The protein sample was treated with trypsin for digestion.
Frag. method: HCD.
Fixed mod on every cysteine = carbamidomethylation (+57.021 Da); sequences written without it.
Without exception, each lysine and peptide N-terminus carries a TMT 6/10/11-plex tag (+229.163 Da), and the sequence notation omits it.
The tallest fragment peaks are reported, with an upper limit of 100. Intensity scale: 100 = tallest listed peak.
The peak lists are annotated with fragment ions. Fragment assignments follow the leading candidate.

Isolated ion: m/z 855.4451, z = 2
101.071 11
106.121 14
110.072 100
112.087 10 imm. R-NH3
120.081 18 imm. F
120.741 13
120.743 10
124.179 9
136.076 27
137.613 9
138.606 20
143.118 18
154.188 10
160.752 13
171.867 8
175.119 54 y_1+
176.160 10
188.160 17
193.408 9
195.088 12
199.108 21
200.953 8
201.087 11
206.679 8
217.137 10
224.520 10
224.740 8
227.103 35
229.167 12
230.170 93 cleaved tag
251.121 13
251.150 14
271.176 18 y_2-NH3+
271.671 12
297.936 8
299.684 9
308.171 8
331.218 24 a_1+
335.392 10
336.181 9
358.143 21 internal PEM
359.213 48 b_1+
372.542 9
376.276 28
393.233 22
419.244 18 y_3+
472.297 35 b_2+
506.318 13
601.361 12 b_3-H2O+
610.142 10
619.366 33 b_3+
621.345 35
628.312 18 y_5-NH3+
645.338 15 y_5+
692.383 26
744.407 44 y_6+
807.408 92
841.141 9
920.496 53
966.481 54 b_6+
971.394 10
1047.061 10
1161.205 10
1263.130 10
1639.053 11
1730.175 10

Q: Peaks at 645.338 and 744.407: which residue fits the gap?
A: Gap of 99.069 observed, consistent with residue mass 99.068 for valine (V).

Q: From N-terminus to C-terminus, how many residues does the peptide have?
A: It contains 12 residues.

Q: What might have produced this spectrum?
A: ELFMTDVPEMLR
Probability correct: 0.99

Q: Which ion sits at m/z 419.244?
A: The ion at m/z 419.244 is y_3+, corresponding to the last 3 residues (MLR), charge 1+.

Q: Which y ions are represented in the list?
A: y1, y3, y5 and y6.